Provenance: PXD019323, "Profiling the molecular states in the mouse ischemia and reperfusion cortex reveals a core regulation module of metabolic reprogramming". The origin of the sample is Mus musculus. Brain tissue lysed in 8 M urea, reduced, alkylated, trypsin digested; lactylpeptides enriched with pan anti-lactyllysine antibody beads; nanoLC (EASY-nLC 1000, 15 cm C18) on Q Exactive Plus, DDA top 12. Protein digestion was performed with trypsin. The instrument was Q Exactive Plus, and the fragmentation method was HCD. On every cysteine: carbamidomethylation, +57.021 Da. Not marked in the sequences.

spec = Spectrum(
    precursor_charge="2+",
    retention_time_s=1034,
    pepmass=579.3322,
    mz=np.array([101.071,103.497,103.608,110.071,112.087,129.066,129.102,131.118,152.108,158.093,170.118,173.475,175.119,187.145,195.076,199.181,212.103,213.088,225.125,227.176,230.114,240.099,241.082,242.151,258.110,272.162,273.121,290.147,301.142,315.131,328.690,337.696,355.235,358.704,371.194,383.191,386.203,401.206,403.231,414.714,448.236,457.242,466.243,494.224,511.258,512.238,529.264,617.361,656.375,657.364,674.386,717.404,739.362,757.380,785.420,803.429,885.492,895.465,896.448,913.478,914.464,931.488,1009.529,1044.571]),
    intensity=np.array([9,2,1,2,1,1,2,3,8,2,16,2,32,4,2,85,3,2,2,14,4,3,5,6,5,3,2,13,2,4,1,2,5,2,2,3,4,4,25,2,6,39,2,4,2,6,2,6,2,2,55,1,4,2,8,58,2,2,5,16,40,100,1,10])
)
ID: LIQEGK[hydroxyisobutyryl]LDR, probability 0.90
PTMs: hydroxyisobutyrylation on K6; Protein match: NADH dehydrogenase [ubiquinone] 1 beta subcomplex subunit 4 (Ndufb4, Q9CQC7); Position in protein: 115-123; Neutral mass: 1156.650 Da; Residues the ladder does not order: none
Peak identities: 101.071 -> Q immonium, 112.087 -> R-NH3 immonium, 158.093 -> y1-NH3, 175.119 -> y1, 199.181 -> a2, 227.176 -> b2, 230.114 -> int(QE-CO), 240.099 -> int(QE-H2O), 242.151 -> int(IQ), 258.110 -> int(QE), 272.162 -> int(GK[hydroxyisobutyryl]), 273.121 -> y2-NH3, 290.147 -> y2, 315.131 -> int(QEG), 328.690 -> y5-H2O^2, 337.696 -> y5^2, 355.235 -> b3, 371.194 -> int(IQE), 383.191 -> int(EGK[hydroxyisobutyryl]-H2O), 386.203 -> y3-NH3, 401.206 -> int(EGK[hydroxyisobutyryl]), 403.231 -> y3, 457.242 -> y7-H2O^2, 466.243 -> y7^2, 529.264 -> int(QEGK[hydroxyisobutyryl]), 617.361 -> y4, 656.375 -> y5-H2O, 657.364 -> y5-NH3, 674.386 -> y5, 785.420 -> y6-H2O, 803.429 -> y6, 913.478 -> y7-H2O, 914.464 -> y7-NH3, 931.488 -> y7, 1044.571 -> y8